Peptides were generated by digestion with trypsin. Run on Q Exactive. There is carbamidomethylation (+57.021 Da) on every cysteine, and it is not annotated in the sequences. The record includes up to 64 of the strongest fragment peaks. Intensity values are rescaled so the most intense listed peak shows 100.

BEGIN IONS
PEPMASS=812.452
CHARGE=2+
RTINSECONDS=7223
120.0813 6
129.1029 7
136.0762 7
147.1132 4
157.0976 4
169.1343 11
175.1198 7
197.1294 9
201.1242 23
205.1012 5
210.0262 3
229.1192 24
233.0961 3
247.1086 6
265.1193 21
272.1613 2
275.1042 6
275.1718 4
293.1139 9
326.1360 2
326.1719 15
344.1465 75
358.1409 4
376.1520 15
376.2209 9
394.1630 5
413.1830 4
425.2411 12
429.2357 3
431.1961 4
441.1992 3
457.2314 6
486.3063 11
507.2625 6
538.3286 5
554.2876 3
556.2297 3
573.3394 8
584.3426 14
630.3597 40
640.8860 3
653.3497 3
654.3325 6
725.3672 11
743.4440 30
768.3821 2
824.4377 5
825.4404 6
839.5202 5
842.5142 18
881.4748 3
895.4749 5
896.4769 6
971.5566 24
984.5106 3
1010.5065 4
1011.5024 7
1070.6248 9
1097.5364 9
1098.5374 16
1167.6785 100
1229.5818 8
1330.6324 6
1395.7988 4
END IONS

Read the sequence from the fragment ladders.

For precursor m/z 812.452 and charge 2+: neutral mass 1622.889 Da.

y series, read from the C-terminus, starting from water plus a proton (19.018):
y1 175.1198: +156.1020 = R
y? 486.3063: +311.1865 = a gap, not read here
y? 573.3394: +87.0331 = S
y? 630.3597: +57.0203 = G
y? 743.4440: +113.0843 = L/I
y? 842.5142: +99.0702 = V
y? 971.5566: +129.0424 = E
y? 1070.6248: +99.0682 = V
y? 1167.6785: +97.0537 = P
y? 1395.7988: +228.1203 = a gap that may be D + L/I, or E + V (this step gives no order)
From the final y ion to the whole peptide (MH+): 228.10 = a gap that may be D + L/I, or E + V, or M + P, or N + N (this step gives no order)

b-ion ladder, read starting at the N-terminus, from a single proton (1.007):
b2 229.1192: +228.1119 = a gap that may be D + L/I, or E + V, or M + P (this step gives no order)
b3 344.1465: +115.0273 = D
b4 457.2314: +113.0849 = L/I
b5 554.2876: +97.0562 = P
b6 653.3497: +99.0621 = V

Combined: [228.1119 Da]DLPVEVLGS[311.1865 Da]R. These steps give only the mass of each gap. L stands for leucine or isoleucine, which have the same mass.

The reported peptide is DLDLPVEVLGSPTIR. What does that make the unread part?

228.1119: DL, 228.111 by calculation
311.1865: PTI, 311.185 by calculation
The peptide's calculated mass is 1622.888 Da.

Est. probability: 99%
Interpreted peaks: 169.1343 PV-CO internal; 175.1198 y1; 197.1294 PV internal; 201.1242 a2; 229.1192 b2; 326.1360 b3-H2O; 326.1719 DLP internal; 344.1465 b3; 425.2411 DLPV internal; 429.2357 a4; 457.2314 b4; 486.3063 y4; 538.3286 PVEVL internal; 554.2876 b5; 573.3394 y5; 584.3426 y11++; 630.3597 y6; 640.8860 y12++; 653.3497 b6; 743.4440 y7; 842.5142 y8; 971.5566 y9; 1070.6248 y10; 1167.6785 y11; 1395.7988 y13
Another precursor seems to contribute: EYTMSDAVAFMTGAK, charge 2, m/z 811.37; its peaks: 147.1132 y1; 275.1718 y3; 293.1139 b2; 376.2209 y4; 394.1630 b3; 507.2625 y5; 654.3325 y6; 725.3672 y7; 824.4377 y8; 895.4749 y9; 1010.5065 y10; 1097.5364 y11